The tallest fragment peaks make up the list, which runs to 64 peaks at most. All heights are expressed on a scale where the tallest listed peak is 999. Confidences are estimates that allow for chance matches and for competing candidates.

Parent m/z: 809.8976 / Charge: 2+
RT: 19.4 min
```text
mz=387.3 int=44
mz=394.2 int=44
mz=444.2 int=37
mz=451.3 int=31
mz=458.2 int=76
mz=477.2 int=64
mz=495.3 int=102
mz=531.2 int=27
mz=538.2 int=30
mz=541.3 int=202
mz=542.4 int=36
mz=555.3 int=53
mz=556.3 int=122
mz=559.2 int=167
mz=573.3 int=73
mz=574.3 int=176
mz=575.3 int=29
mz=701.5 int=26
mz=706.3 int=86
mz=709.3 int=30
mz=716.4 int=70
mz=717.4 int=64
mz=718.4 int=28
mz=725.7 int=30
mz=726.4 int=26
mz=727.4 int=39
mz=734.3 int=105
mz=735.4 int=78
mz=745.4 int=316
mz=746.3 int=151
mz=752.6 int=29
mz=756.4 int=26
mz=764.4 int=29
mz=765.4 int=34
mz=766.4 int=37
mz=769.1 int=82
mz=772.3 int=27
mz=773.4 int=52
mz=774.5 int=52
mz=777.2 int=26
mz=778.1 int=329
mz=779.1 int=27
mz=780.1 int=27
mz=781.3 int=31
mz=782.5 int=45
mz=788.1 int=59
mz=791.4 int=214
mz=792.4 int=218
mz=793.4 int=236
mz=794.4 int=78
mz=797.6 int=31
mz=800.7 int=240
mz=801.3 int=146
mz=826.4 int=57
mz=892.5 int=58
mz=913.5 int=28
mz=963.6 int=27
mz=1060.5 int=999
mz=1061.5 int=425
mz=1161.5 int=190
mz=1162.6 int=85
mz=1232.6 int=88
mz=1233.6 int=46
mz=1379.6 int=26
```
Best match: PAAM[+15.9949]ATPAVSGSNSVSR [0.99]
Mods: oxidation on M4 | Molecular formula: C65H111N21O25S | Mass error: +1.6 ppm | Bonds covered: 8 of 16 | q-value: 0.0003 | Precursor neutral mass: 1617.781 Da | Peptide ends: one end was not made by the enzyme | Order taken from the database: P1-A3, G11-R17
Assigned peaks:
```text
mz=387.3 int=44 (b(4))
mz=394.2 int=44 (?)
mz=444.2 int=37 (?)
mz=451.3 int=31 (?)
mz=458.2 int=76 (b(5))
mz=477.2 int=64 (?)
mz=495.3 int=102 (?)
mz=531.2 int=27 (a(6))
mz=538.2 int=30 (?)
mz=541.3 int=202 (b(6)-H2O)
mz=542.4 int=36 (b(6)-H2O isotope)
mz=555.3 int=53 (?)
mz=556.3 int=122 (?)
mz=559.2 int=167 (b(6))
mz=573.3 int=73 (?)
mz=574.3 int=176 (?)
mz=575.3 int=29 (?)
mz=701.5 int=26 (?)
mz=706.3 int=86 (y(7))
mz=709.3 int=30 (b(8)-H2O)
mz=716.4 int=70 (?)
mz=717.4 int=64 (?)
mz=718.4 int=28 (?)
mz=725.7 int=30 (?)
mz=726.4 int=26 (?)
mz=727.4 int=39 (b(8))
mz=734.3 int=105 (?)
mz=735.4 int=78 (?)
mz=745.4 int=316 (?)
mz=746.3 int=151 (?)
mz=752.6 int=29 (?)
mz=756.4 int=26 (?)
mz=764.4 int=29 (?)
mz=765.4 int=34 (?)
mz=766.4 int=37 (?)
mz=769.1 int=82 (?)
mz=772.3 int=27 (?)
mz=773.4 int=52 (?)
mz=774.5 int=52 (?)
mz=777.2 int=26 (?)
mz=778.1 int=329 (?)
mz=779.1 int=27 (?)
mz=780.1 int=27 (?)
mz=781.3 int=31 (?)
mz=782.5 int=45 (?)
mz=788.1 int=59 (?)
mz=791.4 int=214 (?)
mz=792.4 int=218 (?)
mz=793.4 int=236 (y(8))
mz=794.4 int=78 (y(8) isotope)
mz=797.6 int=31 (?)
mz=800.7 int=240 (precursor-H2O++)
mz=801.3 int=146 (?)
mz=826.4 int=57 (b(9))
mz=892.5 int=58 (y(9))
mz=913.5 int=28 (b(10))
mz=963.6 int=27 (y(10))
mz=1060.5 int=999 (y(11))
mz=1061.5 int=425 (y(11) isotope)
mz=1161.5 int=190 (y(12))
mz=1162.6 int=85 (y(12) isotope)
mz=1232.6 int=88 (y(13))
mz=1233.6 int=46 (y(13) isotope)
mz=1379.6 int=26 (y(14))
```

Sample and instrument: Recorded for this sample: run type: standard; material: synthetic tryptic peptide pool. Recorded with CID fragmentation (instrument: Orbitrap Fusion ETD). Fragment tolerance: 0.5 m/z. Origin: chemical peptide synthesis.